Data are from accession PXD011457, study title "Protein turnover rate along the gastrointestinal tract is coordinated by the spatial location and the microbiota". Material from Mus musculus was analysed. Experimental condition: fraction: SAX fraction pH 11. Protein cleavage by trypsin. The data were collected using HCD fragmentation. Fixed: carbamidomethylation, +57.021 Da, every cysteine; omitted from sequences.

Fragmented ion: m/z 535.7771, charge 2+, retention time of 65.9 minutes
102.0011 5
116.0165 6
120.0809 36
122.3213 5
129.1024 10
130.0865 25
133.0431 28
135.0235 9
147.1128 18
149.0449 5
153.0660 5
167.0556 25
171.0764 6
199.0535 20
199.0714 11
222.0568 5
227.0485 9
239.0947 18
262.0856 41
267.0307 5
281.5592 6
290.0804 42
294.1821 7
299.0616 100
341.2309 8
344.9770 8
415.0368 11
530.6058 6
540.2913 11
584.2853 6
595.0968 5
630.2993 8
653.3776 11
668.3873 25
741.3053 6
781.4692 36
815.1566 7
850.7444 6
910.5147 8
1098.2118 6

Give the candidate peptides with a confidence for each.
{"CEIARFFK": "firm, 99%"}

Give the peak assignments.
290.0804: b2
262.0856: a2
781.4692: y6
120.0809: F immonium
133.0431: a1
668.3873: y5
130.0865: y1-NH3
147.1128: y1
129.1024: y1-H2O
341.2309: int. IAR
630.2993: b5
910.5147: y7
294.1821: y2

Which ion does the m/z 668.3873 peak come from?
Ion y5 is the peak at m/z 668.3873: the last 5 residues (ARFFK), charge 1+.

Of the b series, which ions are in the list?
b2 and b5.

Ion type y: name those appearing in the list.
y1, y2, y5, y6 and y7.